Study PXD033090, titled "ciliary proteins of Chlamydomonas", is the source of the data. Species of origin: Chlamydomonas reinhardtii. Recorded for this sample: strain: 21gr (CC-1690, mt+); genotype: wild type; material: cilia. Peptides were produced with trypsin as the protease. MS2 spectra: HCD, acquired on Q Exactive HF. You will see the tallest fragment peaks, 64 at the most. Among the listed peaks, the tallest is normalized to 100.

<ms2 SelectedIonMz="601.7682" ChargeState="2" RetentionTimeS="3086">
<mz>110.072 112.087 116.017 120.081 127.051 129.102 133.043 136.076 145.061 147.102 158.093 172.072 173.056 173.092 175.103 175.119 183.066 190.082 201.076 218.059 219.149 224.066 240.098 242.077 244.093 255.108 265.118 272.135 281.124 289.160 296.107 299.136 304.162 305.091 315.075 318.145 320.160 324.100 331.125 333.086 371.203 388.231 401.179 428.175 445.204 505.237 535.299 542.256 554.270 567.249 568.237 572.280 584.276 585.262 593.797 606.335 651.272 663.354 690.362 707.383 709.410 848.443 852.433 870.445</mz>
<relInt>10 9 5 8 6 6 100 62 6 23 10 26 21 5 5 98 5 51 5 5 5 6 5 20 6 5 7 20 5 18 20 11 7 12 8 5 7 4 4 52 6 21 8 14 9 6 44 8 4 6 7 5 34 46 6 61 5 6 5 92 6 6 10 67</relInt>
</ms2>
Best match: DGC[Carbamidomethyl]YTAFVNR 0.99
Modified residues: carbamidomethylation on C3
Elemental formula: C51H75N15O17S
Mass error: +2.7 ppm
Bonds covered: 8 of 9
Protein: AAA+ ATPase domain-containing protein (CHLRE_14g627576v5, A0A2K3CYE9)
Residues: 2608-2617
Measured neutral mass: 1201.522 Da
Order taken from the database: D1-G2
Fragment matches: 112.09 is imm R-NH3; 120.08 is imm F; 133.04 is imm C(cam); 136.08 is imm Y; 145.06 is a(2); 158.09 is y(1)-NH3; 173.06 is b(2); 173.09 is int. TA; 175.12 is y(1); 218.06 is int. GC[Carbamidomethyl]; 265.12 is int. YT; 272.14 is y(2)-NH3; 289.16 is y(2); 296.11 is int. C[Carbamidomethyl]Y-CO; 305.09 is a(3); 315.08 is b(3)-H2O; 320.16 is int. TAF; 324.10 is int. C[Carbamidomethyl]Y; 333.09 is b(3); 371.20 is y(3)-NH3; 388.23 is y(3); 535.30 is y(4); 606.34 is y(5); 690.36 is y(6)-NH3; 707.38 is y(6); 852.43 is y(7)-H2O; 870.45 is y(7)